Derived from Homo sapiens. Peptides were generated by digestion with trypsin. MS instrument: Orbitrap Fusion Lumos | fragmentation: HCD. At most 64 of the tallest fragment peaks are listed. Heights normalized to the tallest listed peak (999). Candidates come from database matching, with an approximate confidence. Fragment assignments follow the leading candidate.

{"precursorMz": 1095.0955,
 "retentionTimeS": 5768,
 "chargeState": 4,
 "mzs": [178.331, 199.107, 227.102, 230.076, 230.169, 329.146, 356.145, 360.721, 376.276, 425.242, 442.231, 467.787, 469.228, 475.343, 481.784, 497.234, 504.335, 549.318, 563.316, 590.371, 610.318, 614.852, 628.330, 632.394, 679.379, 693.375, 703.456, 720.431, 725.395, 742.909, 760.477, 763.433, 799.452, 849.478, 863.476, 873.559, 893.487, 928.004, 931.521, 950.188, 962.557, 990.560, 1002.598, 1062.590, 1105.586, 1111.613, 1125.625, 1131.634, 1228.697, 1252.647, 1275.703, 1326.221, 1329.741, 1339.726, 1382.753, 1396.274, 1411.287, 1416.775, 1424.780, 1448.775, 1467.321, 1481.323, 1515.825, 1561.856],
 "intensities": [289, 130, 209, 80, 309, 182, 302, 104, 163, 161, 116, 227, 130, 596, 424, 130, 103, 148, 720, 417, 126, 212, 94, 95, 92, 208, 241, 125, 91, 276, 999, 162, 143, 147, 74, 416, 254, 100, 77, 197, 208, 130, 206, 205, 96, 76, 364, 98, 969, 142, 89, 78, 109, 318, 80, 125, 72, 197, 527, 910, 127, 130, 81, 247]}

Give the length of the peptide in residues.
Peptide length = 35 residues.

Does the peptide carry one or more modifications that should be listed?
Modified: yes (a TMT 6/10/11-plex tag on K5 and a TMT 6/10/11-plex tag on K34).

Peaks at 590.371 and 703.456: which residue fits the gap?
The gap equals 113.085 and corresponds to leucine or isoleucine (L/I), which has a residue mass of 113.084.

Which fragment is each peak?
475.343 -> y(2); 590.371 -> y(3); 703.456 -> y(4); 760.477 -> y(5); 873.559 -> y(6); 1002.598 -> y(7); 1131.634 -> y(8); 1228.697 -> y(9); 614.852 -> y(9)^2+; 1329.741 -> y(10); 1416.775 -> y(11); 720.431 -> b(5); 360.721 -> b(5)^2+; 849.478 -> b(6); 425.242 -> b(6)^2+; 962.557 -> b(7); 481.784 -> b(7)^2+; 1125.625 -> b(8); 563.316 -> b(8)^2+; 693.375 -> b(10)^2+; 742.909 -> b(11)^2+; 799.452 -> b(12)^2+; 863.476 -> b(13)^2+; 928.004 -> b(14)^2+; 1062.590 -> b(16)^2+; 1339.726 -> b(21)^2+; 893.487 -> b(21)^3+; 1396.274 -> b(22)^2+; 1424.780 -> b(23)^2+; 950.188 -> b(23)^3+; 1481.323 -> b(24)^2+; 1515.825 -> b(25)-H2O^2+; 199.107 -> internal PT; 227.102 -> internal PE; 356.145 -> internal PEE; 469.228 -> internal PEEL; 230.169 -> intact tag

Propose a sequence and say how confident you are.
AGPHK[+229.1629]EIYPYVIQELRPTLNELGISTPEELGLDK[+229.1629]V
Reliability: 90%
Alternative assignments: none close

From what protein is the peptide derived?
Cytochrome c oxidase subunit 5A, mitochondrial (COX5A, P20674), residues 116 to 150.